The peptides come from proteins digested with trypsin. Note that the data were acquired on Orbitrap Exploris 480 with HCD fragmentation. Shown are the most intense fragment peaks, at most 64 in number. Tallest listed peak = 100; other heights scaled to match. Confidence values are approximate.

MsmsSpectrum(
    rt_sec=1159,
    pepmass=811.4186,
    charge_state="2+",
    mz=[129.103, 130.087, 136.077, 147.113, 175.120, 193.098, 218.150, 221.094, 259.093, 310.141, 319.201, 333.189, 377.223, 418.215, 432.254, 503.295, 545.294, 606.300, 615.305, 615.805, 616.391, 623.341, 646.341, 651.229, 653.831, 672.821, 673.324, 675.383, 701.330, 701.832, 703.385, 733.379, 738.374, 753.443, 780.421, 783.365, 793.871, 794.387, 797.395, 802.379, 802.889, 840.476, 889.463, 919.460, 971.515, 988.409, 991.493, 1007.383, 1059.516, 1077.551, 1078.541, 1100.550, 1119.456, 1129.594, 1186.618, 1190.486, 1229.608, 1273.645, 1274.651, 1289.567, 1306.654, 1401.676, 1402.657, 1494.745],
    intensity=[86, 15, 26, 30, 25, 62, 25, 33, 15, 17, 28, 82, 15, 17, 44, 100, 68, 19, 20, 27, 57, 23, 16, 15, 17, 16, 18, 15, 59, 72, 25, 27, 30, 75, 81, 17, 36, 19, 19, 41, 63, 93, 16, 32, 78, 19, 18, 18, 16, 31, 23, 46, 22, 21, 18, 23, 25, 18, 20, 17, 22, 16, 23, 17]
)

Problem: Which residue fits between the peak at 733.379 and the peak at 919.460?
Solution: Between the peaks lies a gap of 186.081, matching tryptophan (W), for which the residue mass is 186.079.

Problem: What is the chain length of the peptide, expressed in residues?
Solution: The peptide has 15 residues.

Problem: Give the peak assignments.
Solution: 147.113 -> y1, 218.150 -> y2, 319.201 -> y3, 545.294 -> y5, 646.341 -> y6, 733.379 -> y7, 919.460 -> y8, 1129.594 -> y10, 1186.618 -> y11, 1273.645 -> y12, 703.385 -> b7, 889.463 -> b8, 1077.551 -> b10, 738.374 -> b14^2, 129.103 -> y1-H2O, 130.087 -> y1-NH3, 418.215 -> b4-H2O, 1059.516 -> b10-H2O, 675.383 -> a7, 136.077 -> Y immonium, 1274.651 -> y12+i

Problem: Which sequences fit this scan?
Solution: {"KGYSGPIWSTPETAK": "confident"}
Apparently also in the isolation window: GYGDEEMSHLAVASR, charge 2, m/z 811.37; its peaks: 175.120 -> y1, 221.094 -> b2, 333.189 -> y3, 503.295 -> y5, 651.229 -> b6, 753.443 -> y7, 840.476 -> y8, 971.515 -> y9, 1119.456 -> b10, 1190.486 -> b11, 1229.608 -> y11